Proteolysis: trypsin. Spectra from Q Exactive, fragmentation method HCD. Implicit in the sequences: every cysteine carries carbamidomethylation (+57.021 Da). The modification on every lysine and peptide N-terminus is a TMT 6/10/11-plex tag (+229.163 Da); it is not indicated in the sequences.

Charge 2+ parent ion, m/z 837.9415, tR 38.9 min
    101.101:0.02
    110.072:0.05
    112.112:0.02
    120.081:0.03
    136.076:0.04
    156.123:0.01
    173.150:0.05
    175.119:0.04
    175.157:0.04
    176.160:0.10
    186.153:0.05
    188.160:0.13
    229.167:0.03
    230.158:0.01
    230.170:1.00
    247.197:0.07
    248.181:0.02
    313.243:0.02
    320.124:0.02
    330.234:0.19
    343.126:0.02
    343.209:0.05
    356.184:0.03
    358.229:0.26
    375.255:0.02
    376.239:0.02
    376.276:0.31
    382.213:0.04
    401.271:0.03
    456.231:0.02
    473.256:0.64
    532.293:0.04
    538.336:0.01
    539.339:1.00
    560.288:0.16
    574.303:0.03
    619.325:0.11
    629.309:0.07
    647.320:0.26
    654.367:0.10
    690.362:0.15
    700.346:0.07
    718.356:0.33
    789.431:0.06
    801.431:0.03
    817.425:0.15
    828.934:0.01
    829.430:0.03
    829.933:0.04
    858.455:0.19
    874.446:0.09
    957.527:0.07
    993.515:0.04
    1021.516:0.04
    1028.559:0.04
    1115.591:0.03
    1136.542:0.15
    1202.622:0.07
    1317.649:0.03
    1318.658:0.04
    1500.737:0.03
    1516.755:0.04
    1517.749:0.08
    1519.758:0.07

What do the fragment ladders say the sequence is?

Precursor record: m/z 837.9415 | charge 2+ | neutral mass 1673.868 Da.

The y series goes from the C-terminus, and its starting value is water plus a proton (19.018):
y1 376.276: +357.258 = K(+229.16)
y2 539.339: +163.063 = Y
y3 654.367: +115.028 = D
y4 801.431: +147.064 = F
y5 858.455: +57.024 = G
y6 957.527: +99.072 = V
y7 1028.559: +71.032 = A
y8 1115.591: +87.032 = S
y9 1202.622: +87.031 = S
y10 1317.649: +115.027 = D
Gap between the last y ion and the whole peptide (MH+): 357.23 = Q with the terminal +229.16

b series, N-terminal end first, starting from the mass of a proton (1.007):
b1 358.229: +357.222 = Q with the terminal +229.16
b2 473.256: +115.027 = D
b3 560.288: +87.032 = S
b4 647.320: +87.032 = S
b5 718.356: +71.036 = A
b6 817.425: +99.069 = V
b7 874.446: +57.021 = G
b8 1021.516: +147.070 = F
b9 1136.542: +115.026 = D
Subtracting water and the last b ion from MH+: 520.32 = tentatively K(+229.16) + Y, order unknown

The spectrum matches QDSSAVGFDYK, whose calculated mass is 1673.867 Da.

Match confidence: 99%
Ions assigned: 120.081 [imm. F], 136.076 [imm. Y], 230.170 [cleaved tag], 320.124 [internal GFD], 330.234 [a1], 358.229 [b1], 376.276 [y1], 456.231 [b2-NH3], 473.256 [b2], 532.293 [a3], 539.339 [y2], 560.288 [b3], 619.325 [a4], 629.309 [b4-H2O], 647.320 [b4], 654.367 [y3], 690.362 [a5], 700.346 [b5-H2O], 718.356 [b5], 789.431 [a6], 801.431 [y4], 817.425 [b6], 828.934 [precursor-H2O(2+)], 829.430 [precursor-NH3(2+)], 829.933 [precursor-NH3(2+) isotope], 858.455 [y5], 874.446 [b7], 957.527 [y6], 993.515 [a8], 1021.516 [b8], 1028.559 [y7], 1115.591 [y8], 1136.542 [b9], 1202.622 [y9], 1317.649 [y10], 1318.658 [y10 isotope]